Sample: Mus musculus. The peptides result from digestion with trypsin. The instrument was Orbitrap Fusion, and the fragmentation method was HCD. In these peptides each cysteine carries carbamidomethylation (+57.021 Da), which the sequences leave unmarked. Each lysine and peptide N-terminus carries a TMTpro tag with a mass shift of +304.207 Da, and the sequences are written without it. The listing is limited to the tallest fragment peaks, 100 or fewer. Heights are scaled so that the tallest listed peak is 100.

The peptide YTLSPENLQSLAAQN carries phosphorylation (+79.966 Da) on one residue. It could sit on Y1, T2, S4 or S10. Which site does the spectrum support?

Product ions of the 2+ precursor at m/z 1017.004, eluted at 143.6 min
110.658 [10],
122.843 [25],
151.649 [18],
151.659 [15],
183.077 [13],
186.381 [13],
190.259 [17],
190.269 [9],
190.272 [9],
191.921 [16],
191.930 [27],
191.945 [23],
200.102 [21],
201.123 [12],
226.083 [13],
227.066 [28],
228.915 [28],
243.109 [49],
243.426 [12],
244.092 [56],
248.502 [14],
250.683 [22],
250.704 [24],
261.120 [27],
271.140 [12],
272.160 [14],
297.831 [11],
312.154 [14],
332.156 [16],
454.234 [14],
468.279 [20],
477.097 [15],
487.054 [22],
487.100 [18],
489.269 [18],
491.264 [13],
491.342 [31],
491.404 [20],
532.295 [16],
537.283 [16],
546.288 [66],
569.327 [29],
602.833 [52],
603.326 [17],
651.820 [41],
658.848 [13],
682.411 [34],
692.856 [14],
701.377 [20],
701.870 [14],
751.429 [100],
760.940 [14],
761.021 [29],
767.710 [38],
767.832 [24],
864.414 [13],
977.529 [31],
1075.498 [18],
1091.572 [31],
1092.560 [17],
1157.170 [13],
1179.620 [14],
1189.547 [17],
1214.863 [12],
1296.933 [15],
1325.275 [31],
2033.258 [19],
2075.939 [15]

The ions b2 at 569.327 and b3 at 682.411 fit S4 and not T2. The fragment evidence, b1 at 468.279, b2 at 569.327 and b3 at 682.411, agrees with S4 but not with Y1. Placement on S4 fits b6 at 1075.498 and b7 at 1189.547; placement on S10 does not. The residue carrying it is S4: YTLS(+79.97)PENLQSLAAQN.

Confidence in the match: 99%
Assignments:
  243.109 y2-H2O
  244.092 y2-NH3
  261.120 y2
  271.140 internal AAQ
  272.160 internal SLA
  332.156 y3
  468.279 b1
  569.327 b2
  682.411 b3
  751.429 b4-H3PO4
  977.529 b6-H3PO4
  1075.498 b6
  1091.572 b7-H3PO4
  1189.547 b7